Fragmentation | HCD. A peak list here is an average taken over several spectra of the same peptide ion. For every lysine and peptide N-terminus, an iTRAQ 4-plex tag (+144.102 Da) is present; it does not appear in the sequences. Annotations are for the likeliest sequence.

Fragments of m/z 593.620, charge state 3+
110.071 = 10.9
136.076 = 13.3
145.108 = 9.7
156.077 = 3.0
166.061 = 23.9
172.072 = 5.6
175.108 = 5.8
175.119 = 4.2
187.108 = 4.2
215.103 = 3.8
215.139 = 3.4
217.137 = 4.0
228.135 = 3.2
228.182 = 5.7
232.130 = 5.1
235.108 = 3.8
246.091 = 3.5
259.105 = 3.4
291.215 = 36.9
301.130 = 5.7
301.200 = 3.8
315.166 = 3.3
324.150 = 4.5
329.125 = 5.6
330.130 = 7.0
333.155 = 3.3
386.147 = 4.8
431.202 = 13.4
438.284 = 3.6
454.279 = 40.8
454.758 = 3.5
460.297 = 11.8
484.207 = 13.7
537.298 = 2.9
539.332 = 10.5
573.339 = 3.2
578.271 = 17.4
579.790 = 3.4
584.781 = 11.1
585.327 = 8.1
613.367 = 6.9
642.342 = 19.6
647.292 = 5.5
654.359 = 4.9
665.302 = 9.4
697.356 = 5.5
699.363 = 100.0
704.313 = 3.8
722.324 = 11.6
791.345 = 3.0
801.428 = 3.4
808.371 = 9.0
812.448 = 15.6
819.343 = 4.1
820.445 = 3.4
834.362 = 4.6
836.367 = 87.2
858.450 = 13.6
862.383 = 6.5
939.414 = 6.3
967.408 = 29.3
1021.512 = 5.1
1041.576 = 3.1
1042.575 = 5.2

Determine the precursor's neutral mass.
That works out to 1777.838 Da: (m/z − 1.00728) × 3.

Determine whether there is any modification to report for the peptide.
No, there is none to report.

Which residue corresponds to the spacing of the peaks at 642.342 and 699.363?
Taking the difference yields 57.021, in agreement with glycine (G), residue mass 57.021.

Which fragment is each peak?
291.215 (y1 +K), 454.279 (y2 +Y), 642.342 (y4 +GM), 699.363 (y5 +G), 812.448 (y6 +I), 431.202 (b3 +DGN), 578.271 (b4 +F), 665.302 (b5 +S), 722.324 (b6 +G), 836.367 (b7 +N), 967.408 (b8 +M), 647.292 (b5-H2O), 704.313 (b6-H2O), 819.343 (b7-NH3), 808.371 (a7), 939.414 (a8), 172.072 (int GN), 228.135 (int IGG), 235.108 (int FS), 246.091 (int NM), 259.105 (int SGN), 136.076 (Y immonium), 145.108 (cleaved tag)

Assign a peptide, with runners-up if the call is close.
DGNFSGNMIGGMYK
Certainty: confident

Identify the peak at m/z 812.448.
The ion y6 accounts for m/z 812.448: the last 6 residues (IGGMYK), charge 1+.

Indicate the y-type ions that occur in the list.
y1, y2, y4, y5 and y6.